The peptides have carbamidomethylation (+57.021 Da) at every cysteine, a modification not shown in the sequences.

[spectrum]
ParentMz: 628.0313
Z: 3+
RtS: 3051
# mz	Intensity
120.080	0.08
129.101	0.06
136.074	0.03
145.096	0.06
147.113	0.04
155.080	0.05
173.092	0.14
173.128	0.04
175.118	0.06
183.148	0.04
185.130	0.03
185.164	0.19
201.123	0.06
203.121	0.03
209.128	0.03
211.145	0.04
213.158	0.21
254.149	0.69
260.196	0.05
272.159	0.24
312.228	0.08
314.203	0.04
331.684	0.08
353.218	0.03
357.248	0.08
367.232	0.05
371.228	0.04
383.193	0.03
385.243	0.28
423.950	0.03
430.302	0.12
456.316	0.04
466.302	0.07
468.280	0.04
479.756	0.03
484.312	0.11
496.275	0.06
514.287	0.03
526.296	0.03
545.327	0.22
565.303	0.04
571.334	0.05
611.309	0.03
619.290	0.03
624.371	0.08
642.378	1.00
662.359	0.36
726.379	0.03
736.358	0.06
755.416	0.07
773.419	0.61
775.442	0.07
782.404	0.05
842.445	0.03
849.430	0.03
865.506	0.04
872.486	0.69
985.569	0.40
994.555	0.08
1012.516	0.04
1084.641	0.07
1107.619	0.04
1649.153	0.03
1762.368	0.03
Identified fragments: 175.118 (y1 +R), 565.303 (y4 +NYL), 662.359 (y5 +P), 331.684 (y5^2+), 775.442 (y6 +I), 213.158 (b2 +VL), 865.506 (b8), 994.555 (b9 +E), 1107.619 (b10 +L), 545.327 (b10-18^2+), 185.164 (a2), 136.074 (immonium Y)
Sequence: VLIKPDAQELIPNYLR
Probability correct: 90%
Modified residues: none; Molecular formula: C87H144N22O24; Calculated monoisotopic mass: 1881.0724 Da; Share of listed intensity explained: 19%; Protein's organism: Caenorhabditis elegans

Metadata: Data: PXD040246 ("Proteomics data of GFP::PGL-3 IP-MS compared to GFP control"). This sample is of Caenorhabditis elegans origin. The enzyme used for digestion was trypsin. Mass spectrometer: Orbitrap Exploris 480. Fragmentation method: HCD.